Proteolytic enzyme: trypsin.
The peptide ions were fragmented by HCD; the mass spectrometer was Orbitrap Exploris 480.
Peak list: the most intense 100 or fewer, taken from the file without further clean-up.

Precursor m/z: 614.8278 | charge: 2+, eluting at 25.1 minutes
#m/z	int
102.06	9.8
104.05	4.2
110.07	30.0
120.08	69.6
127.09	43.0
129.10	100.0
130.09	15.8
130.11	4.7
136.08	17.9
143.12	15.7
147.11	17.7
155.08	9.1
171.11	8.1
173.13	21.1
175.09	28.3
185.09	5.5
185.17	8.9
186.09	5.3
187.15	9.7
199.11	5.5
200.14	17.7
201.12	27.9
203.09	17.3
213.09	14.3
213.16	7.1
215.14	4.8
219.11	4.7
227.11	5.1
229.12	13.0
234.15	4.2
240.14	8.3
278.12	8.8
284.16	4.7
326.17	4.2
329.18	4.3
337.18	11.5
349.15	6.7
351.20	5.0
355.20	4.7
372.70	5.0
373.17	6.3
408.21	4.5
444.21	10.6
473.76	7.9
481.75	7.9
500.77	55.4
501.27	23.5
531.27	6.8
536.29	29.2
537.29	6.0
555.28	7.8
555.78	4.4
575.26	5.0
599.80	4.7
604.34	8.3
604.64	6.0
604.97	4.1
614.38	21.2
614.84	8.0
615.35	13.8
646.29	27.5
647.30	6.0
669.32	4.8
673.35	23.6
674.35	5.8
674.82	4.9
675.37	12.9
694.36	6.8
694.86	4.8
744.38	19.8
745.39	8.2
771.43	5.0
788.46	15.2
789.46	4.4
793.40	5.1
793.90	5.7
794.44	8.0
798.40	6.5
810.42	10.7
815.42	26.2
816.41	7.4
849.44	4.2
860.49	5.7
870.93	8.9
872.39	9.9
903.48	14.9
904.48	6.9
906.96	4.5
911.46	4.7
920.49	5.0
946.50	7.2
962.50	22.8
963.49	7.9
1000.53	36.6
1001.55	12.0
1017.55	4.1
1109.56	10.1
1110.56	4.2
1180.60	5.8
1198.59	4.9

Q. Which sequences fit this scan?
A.
1. VEPDLAEQLSK (99%)

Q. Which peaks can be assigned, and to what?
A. 129.10 y1-H2O, 500.77 y9++, 1000.53 y9, 201.12 a2, 501.27 y9++ isotope, 147.11 y1, 130.09 y1-NH3, 788.46 y7, 903.48 y8, 229.12 b2, 675.37 y6, 102.06 imm. E, 604.34 y5, 904.48 y8 isotope, 771.43 y7-NH3, 130.11 y1-H2O isotope, 789.46 y7 isotope, 329.18 y6-H2O++, 326.17 b3, 234.15 y2
Looks chimeric with: AMAKEDPEKYNAFFAAHGQGFK [z=4] - 203.09 b2, 351.20 y3, 531.27 b5, 536.29 y5, 646.29 b6, 673.35 y6, 744.38 y7, 815.42 y8, 962.50 y9, 1109.56 y10, 1180.60 y11